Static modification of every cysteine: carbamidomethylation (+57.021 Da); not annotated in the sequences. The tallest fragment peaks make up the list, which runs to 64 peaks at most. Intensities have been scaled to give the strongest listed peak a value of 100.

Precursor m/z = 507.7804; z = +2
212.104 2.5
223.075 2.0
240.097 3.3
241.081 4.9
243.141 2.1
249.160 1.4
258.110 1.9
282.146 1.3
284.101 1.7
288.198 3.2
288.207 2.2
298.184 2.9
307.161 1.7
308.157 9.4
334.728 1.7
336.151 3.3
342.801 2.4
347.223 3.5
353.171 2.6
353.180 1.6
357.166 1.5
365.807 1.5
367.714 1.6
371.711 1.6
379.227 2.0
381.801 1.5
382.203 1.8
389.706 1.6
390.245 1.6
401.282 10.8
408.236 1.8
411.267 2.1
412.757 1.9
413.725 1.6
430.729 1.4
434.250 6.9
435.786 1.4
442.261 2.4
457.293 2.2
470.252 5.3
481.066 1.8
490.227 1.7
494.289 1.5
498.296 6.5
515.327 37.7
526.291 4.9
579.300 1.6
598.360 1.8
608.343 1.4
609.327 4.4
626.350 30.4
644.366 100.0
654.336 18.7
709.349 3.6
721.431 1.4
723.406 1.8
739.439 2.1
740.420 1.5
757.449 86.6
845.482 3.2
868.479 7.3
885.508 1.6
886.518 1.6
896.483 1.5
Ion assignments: y5 = 644.366 | y6 = 757.449 | y4 = 515.327 | y5-H2O = 626.350 | y3 = 401.282 | y7-NH3 = 868.479 | y7-H2O++ = 434.250 | y4-NH3 = 498.296 | b2-NH3 = 241.081 | b6-H2O = 709.349 | b2-H2O = 240.097 | y2 = 288.207 | y6-H2O = 739.439 | y6++ = 379.227 | b2 = 258.110 | b3-H2O = 353.180 | y7 = 885.508 | y7 M+1 = 886.518 | y6-NH3 = 740.420
Peptide call: EQIENLLR - 99%
PTMs: none; Calculated mass: 1013.5506 Da; Explained intensity: 72%; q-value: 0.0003; From protein: PGM2L1 protein (PGM2L1, A5PKH8); Location: 43-50; Stretches of unproven order: L7-R8

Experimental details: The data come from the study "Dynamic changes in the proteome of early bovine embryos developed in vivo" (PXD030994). Sample: Bos taurus. Recorded for this sample: strain: Holstein (donor dams); material: pooled embryos; setting: developed in vivo; time: 8-12 cell stage. Proteins were subjected to digestion with trypsin. MS instrument: timsTOF Pro.